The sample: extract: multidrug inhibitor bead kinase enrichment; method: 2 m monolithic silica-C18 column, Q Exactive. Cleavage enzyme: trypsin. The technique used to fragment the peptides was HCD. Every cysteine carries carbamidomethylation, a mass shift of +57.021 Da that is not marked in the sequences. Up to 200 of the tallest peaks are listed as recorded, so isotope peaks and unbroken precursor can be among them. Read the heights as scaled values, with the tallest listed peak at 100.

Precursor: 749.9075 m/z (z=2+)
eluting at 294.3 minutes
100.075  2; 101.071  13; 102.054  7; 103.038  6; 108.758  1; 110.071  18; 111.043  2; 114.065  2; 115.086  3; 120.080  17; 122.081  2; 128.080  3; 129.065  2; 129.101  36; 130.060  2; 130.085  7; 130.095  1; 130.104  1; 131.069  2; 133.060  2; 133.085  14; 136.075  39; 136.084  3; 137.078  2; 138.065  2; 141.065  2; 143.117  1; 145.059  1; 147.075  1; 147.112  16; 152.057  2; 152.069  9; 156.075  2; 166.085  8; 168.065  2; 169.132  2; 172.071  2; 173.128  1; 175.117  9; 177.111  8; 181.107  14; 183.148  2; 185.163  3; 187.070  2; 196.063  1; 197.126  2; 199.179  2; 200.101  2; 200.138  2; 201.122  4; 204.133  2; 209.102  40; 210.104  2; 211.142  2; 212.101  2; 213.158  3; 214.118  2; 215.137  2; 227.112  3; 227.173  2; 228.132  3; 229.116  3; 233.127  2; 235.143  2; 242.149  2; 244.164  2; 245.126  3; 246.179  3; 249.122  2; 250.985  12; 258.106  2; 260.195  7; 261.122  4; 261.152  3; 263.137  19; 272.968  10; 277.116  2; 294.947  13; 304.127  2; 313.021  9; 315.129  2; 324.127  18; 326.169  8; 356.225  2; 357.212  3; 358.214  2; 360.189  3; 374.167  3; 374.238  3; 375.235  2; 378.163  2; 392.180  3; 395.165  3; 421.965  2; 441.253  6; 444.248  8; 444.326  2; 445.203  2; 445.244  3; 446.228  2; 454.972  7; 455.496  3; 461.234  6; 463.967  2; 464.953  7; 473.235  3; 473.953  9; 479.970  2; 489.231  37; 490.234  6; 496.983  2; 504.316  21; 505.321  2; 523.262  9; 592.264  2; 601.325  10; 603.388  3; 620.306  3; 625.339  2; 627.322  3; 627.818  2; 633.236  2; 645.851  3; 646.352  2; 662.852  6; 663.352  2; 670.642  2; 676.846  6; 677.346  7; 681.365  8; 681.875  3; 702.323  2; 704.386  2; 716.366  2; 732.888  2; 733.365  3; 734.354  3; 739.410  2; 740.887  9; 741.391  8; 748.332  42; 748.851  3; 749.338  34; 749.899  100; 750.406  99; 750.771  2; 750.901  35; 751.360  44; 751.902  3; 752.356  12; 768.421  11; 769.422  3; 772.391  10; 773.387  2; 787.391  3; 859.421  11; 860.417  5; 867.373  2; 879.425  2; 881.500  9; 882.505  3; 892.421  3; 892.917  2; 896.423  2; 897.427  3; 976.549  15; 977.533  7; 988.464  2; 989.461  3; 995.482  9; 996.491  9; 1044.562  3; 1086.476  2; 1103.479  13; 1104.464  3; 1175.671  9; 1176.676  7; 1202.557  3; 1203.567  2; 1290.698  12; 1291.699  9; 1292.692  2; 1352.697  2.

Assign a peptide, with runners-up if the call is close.
* HAN[+0.9840]AKPFEVPFLK	99%

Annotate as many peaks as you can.
102.05 Imm-E; 110.07 Imm-H; 120.08 Imm-F; 129.10 y1-H2O; 130.09 y1-NH3; 147.11 y1; 181.11 a2; 209.10 b2; 210.10 b2 iso1; 258.11 internal-AN[+0.9840]A; 260.20 y2; 324.13 b3; 326.17 internal-EVP; 374.17 internal-PFE; 395.17 b4; 473.24 internal-PFEV; 504.32 y4; 505.32 y4 iso1; 523.26 b5; 603.39 y5; 620.31 b6; 645.85 y11++; 646.35 y11++ iso1; 676.85 b12++; 677.35 b12++ iso1; 681.37 y12++; 740.89 p-H2O++; 741.39 p-H2O++ iso1; 749.90 p++; 750.41 p++ iso1; 750.90 p++ iso2; 896.42 b8; 976.55 y8; 995.48 b9; 996.49 b9 iso1; 1175.67 y10; 1176.68 y10 iso1; 1290.70 y11; 1291.70 y11 iso1; 1292.69 y11 iso2; 1352.70 b12

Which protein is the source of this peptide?
ADP-sugar pyrophosphatase (NUDT5, Q9UKK9), residues 206 to 218.

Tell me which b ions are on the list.
b2, b3, b4, b5, b6, b8, b9 and b12.

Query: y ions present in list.
y1, y2, y4, y5, y8, y10, y11 and y12.